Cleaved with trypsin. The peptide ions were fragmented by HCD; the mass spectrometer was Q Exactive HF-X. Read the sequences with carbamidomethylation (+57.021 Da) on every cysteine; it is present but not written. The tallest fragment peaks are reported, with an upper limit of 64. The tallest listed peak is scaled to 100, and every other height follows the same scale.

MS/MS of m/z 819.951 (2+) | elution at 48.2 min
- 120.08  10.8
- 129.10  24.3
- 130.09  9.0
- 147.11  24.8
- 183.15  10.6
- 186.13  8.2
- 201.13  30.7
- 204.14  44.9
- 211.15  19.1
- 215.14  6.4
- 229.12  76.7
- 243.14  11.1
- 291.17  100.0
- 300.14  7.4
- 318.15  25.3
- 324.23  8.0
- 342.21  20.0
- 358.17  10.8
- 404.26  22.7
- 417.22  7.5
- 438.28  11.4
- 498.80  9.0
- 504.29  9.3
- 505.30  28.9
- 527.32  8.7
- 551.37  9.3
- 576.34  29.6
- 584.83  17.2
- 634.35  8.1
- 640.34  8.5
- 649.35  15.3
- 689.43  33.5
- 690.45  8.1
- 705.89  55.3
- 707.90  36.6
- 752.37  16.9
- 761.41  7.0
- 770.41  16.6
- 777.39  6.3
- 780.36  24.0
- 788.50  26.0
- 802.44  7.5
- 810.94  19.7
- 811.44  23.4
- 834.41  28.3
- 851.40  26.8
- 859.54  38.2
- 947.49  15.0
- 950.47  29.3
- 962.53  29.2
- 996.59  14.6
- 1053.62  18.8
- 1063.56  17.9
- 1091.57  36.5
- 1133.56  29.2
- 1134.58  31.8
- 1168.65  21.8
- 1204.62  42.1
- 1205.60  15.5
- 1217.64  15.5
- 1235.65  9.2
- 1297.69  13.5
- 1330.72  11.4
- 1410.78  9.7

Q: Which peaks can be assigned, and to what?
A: 129.10 y1-H2O, 130.09 y1-NH3, 147.11 y1, 186.13 y2-H2O, 201.13 a2, 204.14 y2, 215.14 internal-TI, 229.12 b2, 243.14 internal-EL, 291.17 y3, 342.21 b3, 358.17 internal-LEN[Deamidated], 404.26 y4, 498.80 y10++, 505.30 y5, 527.32 y11++, 576.34 y6, 584.83 y12++, 640.34 y13-H2O++, 649.35 y13++, 689.43 y7, 705.89 y14++, 752.37 a7, 761.41 y15-H2O++, 770.41 y15++, 780.36 b7, 788.50 y8, 810.94 precursor-H2O++, 811.44 precursor-H2O++ 13C, 851.40 b8, 859.54 y9, 950.47 b9, 996.59 y10, 1053.62 y11, 1063.56 b10, 1168.65 y12, 1217.64 b12-H2O, 1235.65 b12, 1297.69 y13, 1330.72 b13-H2O, 1410.78 y14

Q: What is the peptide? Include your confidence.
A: VELEN[Deamidated]GHAVLATISGK (99%)

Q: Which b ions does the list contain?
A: b2, b3, b7, b8, b9, b10 and b12.